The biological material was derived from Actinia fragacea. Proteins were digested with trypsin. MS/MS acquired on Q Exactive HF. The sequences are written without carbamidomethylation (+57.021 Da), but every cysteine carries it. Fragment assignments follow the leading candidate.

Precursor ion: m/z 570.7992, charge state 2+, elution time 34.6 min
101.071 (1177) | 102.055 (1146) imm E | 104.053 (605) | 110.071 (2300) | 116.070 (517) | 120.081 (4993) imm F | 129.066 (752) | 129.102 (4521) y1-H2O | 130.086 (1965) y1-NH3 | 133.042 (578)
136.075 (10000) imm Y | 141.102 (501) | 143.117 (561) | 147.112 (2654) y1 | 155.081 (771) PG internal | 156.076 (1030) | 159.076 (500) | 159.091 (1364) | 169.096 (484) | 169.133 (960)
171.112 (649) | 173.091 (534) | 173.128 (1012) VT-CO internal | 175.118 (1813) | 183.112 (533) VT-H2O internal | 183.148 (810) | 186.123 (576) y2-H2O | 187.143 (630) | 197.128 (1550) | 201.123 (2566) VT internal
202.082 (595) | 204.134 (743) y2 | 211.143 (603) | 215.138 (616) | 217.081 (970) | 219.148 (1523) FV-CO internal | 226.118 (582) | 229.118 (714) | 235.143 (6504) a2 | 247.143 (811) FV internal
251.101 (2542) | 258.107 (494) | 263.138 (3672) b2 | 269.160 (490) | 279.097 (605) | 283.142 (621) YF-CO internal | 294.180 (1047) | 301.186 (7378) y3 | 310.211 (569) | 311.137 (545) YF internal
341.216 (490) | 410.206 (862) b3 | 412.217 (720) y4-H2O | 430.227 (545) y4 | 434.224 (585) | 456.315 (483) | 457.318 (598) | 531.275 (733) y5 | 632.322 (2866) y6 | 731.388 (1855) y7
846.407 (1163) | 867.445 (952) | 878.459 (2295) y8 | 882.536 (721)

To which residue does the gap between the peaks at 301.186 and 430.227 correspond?
The interval measures 129.041 and matches glutamate (E), residue mass 129.043.

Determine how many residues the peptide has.
10 amino acid residues.

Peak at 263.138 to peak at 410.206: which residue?
With a residue mass of 147.068, phenylalanine (F) matches the gap of 147.068.

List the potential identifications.
VYFVTTEPGK, probability 99%

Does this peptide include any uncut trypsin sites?
None.

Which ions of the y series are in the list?
y1, y2, y3, y4, y5, y6, y7 and y8.